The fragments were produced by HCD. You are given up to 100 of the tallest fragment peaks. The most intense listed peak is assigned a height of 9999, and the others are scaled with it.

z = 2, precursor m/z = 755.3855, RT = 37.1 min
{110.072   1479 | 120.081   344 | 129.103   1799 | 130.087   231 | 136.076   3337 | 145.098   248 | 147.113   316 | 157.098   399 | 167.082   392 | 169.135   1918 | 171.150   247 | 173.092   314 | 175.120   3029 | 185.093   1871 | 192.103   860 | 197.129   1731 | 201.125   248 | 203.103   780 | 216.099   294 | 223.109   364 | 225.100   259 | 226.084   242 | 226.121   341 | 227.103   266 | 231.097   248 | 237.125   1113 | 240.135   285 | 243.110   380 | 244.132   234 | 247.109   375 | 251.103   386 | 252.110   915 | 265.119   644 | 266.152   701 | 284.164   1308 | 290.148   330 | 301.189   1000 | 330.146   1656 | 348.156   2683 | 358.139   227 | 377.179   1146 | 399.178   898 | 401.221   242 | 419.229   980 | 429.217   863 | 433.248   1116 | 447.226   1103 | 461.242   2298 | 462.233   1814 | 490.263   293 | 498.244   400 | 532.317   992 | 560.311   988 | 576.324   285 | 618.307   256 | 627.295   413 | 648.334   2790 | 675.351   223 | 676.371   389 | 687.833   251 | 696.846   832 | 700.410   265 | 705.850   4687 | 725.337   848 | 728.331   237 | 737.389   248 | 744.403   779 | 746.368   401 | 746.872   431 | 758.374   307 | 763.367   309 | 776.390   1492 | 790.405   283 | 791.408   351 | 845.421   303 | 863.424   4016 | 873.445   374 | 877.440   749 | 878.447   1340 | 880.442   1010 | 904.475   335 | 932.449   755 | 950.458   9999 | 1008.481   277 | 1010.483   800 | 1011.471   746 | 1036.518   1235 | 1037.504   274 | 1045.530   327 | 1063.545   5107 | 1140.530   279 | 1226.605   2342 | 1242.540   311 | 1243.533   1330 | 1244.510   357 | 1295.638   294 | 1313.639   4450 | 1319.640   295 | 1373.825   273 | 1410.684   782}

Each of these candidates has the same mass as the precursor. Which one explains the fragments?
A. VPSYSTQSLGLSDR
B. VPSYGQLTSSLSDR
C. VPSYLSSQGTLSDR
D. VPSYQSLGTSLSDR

Answer: C

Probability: 99%
Marked peaks:
m/z 136.076: immonium Y
m/z 157.098: PS-CO internal
m/z 167.082: PS-H2O internal
m/z 169.135: a2
m/z 175.120: y1
m/z 185.093: PS internal
m/z 197.129: b2
m/z 201.125: LS internal
m/z 216.099: SQ internal
m/z 223.109: SY-CO internal
m/z 251.103: SY internal
m/z 266.152: b3-H2O
m/z 284.164: b3
m/z 290.148: y2
m/z 330.146: PSY-H2O internal
m/z 348.156: PSY internal
m/z 377.179: y3
m/z 419.229: a4
m/z 429.217: b4-H2O
m/z 447.226: b4
m/z 461.242: PSYL internal
m/z 490.263: y4
m/z 532.317: a5
m/z 560.311: b5
m/z 648.334: y6
m/z 696.846: y13-H2O++
m/z 705.850: y13++
m/z 746.872: parent-NH3++
m/z 776.390: y7
m/z 863.424: y8
m/z 932.449: y9-H2O
m/z 950.458: y9
m/z 1045.530: y10-H2O
m/z 1063.545: y10
m/z 1226.605: y11
m/z 1295.638: y12-H2O
m/z 1313.639: y12
m/z 1410.684: y13